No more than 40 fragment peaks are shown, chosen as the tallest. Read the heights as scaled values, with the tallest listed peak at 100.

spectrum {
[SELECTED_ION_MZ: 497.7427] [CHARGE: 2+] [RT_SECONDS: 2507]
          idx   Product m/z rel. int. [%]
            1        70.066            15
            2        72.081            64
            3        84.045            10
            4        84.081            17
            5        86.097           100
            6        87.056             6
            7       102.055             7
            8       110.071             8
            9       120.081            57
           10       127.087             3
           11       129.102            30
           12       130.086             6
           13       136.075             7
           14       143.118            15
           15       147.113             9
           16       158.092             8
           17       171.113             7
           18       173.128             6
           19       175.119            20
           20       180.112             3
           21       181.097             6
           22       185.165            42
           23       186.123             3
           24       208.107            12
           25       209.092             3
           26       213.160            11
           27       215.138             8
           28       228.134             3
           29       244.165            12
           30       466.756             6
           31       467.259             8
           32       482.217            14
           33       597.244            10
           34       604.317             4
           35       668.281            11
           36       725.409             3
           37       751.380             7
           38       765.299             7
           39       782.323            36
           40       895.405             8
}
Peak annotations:
mz,ion
175.119,y1
482.217,y3
597.244,y4
668.281,y5
782.323,y6
895.405,y7
213.160,b2
158.092,y1-NH3
765.299,y6-NH3
185.165,a2
228.134,LN internal
72.081,imm(V)
86.097,imm(L/I)
87.056,imm(N)
120.081,imm(F)
First choice: VLNADC(+57.02)FR
Confidence in the match: very strong
Alternatives: n/a
Mods: carbamidomethylation on C6 | Chemical formula: C42H67N13O13S | Error: +0.6 ppm | Explained intensity: 65% | Bonds covered: 6 of 7 | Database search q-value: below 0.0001 | Protein match: Alanine--glyoxylate aminotransferase (DPMN_090540, A0A9D4KY91) | Taxon: Dreissena polymorpha | Observed mass: 993.471 Da

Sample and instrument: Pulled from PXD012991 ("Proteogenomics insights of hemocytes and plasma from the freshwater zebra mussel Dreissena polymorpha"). The biological source of the sample is Dreissena polymorpha. Enzyme: trypsin. The measurements were made on Q Exactive.